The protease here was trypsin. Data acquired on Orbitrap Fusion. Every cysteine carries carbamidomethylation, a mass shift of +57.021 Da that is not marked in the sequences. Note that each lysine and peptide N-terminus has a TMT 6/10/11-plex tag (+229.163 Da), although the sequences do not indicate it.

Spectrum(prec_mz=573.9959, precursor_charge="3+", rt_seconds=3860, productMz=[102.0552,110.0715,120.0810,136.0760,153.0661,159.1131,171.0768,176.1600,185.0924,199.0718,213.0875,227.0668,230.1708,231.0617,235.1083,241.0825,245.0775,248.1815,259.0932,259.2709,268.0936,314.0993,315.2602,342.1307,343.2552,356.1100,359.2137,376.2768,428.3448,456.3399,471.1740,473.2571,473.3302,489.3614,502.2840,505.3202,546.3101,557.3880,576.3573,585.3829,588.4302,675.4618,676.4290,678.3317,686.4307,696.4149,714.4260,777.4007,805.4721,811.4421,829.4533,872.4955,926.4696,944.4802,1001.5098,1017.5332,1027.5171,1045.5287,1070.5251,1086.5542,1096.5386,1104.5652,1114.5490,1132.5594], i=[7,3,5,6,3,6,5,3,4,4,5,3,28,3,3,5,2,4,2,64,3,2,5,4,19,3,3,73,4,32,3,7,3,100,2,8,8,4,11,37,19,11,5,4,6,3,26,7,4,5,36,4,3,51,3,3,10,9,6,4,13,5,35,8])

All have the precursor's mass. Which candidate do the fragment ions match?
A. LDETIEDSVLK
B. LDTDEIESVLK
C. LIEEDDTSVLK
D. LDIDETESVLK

(C)

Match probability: 99%
Fragment matches:
Imm-E: 102.0552
internal ED-H2O: 227.0668
intact tag: 230.1708
internal DD: 231.0617
internal EE-H2O: 241.0825
internal ED: 245.0775
internal EE: 259.0932
a1: 315.2602
b1: 343.2552
y1: 376.2768
a2: 428.3448
b2: 456.3399
y2: 489.3614
a3: 557.3880
b3: 585.3829
y3: 588.4302
y4: 675.4618
a4: 686.4307
b4-H2O: 696.4149
b4: 714.4260
b5-H2O: 811.4421
b5: 829.4533
b6-H2O: 926.4696
b6: 944.4802
a7: 1017.5332
b7-H2O: 1027.5171
b7: 1045.5287
a8: 1104.5652
b8-H2O: 1114.5490
b8: 1132.5594